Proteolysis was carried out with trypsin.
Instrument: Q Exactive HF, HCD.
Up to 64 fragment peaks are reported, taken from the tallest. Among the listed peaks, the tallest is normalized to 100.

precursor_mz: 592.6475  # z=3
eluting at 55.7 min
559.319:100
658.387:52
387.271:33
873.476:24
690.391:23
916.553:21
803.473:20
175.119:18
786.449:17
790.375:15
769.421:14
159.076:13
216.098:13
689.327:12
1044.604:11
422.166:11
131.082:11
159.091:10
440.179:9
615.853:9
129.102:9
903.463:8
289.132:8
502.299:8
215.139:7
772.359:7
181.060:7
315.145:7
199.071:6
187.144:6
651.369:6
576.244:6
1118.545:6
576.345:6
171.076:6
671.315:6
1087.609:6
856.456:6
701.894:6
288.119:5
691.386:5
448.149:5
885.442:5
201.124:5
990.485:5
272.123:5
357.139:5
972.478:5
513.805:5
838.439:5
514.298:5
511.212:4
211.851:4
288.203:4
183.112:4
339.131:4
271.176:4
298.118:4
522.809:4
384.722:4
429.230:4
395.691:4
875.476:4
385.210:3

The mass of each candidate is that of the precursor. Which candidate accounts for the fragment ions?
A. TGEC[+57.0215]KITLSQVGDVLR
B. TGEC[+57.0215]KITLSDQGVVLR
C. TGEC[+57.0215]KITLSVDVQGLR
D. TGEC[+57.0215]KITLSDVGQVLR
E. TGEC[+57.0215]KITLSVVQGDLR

Choice A, TGEC[+57.0215]KITLSQVGDVLR. In terms of matched b and y ions, the counts are 19 for A, 15 for B, 14 for C, 15 for D and 14 for E.

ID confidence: confident, 99%
Interpreted peaks: 131.082 (a2), 159.076 (b2), 175.119 (y1), 183.112 (LS-H2O internal), 187.144 (IT-CO internal), 201.124 (LS internal), 215.139 (IT internal), 216.098 (SQ internal), 271.176 (y2-NH3), 272.123 (VGD internal), 288.119 (b3), 288.203 (y2), 289.132 (C[+57.0215]K internal), 384.722 (y7-H2O 2+), 385.210 (y7-NH3 2+), 387.271 (y3), 395.691 (b7 2+), 448.149 (b4), 502.299 (y4), 559.319 (y5), 576.244 (b5), 658.387 (y6), 671.315 (b6-H2O), 689.327 (b6), 769.421 (y7-NH3), 772.359 (b7-H2O), 786.449 (y7), 790.375 (b7), 856.456 (y8-NH3), 873.476 (y8), 885.442 (b8-H2O), 903.463 (b8), 972.478 (b9-H2O), 990.485 (b9), 1087.609 (y10), 1118.545 (b10)